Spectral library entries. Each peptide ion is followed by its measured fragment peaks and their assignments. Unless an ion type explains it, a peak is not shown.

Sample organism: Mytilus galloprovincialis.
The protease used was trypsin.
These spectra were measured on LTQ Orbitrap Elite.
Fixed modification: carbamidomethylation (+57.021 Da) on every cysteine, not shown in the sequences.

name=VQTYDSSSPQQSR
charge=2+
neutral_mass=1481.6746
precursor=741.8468
|mass|Height|annotation|
|---:|---:|---:|
|136.08|338|imm(Y)|
|175.12|198|y1|
|228.13|554|b2|
|311.17|174|b3-H2O|
|354.18|224|internal PQQ|
|615.32|470|y5|
|876.42|1000|y8|
|991.44|481|y9|
|1154.51|251|y10|
|1255.55|430|y11|
END
Assignment confidence: firm